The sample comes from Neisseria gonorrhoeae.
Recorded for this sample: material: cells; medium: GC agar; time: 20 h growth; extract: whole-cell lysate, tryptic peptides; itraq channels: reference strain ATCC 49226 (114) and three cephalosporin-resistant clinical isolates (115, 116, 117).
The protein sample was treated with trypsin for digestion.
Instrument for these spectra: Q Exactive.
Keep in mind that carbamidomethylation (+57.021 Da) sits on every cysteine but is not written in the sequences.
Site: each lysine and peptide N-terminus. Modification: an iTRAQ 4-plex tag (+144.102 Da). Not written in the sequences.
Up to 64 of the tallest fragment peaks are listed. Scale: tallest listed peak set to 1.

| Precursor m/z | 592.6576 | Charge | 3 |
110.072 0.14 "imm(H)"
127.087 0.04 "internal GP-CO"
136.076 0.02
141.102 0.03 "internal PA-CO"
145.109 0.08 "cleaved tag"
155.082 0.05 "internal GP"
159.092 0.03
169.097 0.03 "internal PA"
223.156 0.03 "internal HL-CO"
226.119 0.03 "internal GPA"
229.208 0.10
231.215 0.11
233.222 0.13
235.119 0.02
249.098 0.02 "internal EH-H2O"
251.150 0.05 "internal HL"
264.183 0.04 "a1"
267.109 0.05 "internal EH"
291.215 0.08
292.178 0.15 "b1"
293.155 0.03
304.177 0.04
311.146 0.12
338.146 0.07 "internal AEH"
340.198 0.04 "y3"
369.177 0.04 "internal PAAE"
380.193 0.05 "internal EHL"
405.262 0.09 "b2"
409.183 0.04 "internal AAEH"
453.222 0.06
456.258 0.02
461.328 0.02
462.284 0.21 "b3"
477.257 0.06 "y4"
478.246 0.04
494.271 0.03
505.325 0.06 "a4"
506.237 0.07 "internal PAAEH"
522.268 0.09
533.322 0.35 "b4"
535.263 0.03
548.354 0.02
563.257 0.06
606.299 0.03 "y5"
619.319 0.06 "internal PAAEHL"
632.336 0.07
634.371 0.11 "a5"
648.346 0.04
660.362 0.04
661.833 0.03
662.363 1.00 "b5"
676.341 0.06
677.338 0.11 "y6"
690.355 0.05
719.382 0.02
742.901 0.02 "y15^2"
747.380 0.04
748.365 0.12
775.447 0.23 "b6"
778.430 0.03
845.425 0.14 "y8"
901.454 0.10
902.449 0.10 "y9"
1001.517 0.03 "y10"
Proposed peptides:
1) FIGAEIVGPAAEHLAH	0.99
PTMs: only the fixed ones | Formula: C79[13C]3H126N21[15N]O22 | Calculated mass: 1774.9488 Da | Cleavages seen: 12 of 15 | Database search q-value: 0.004 | Precursor neutral mass: 1774.951 Da | Order taken from the database: P9-A10, L14-H16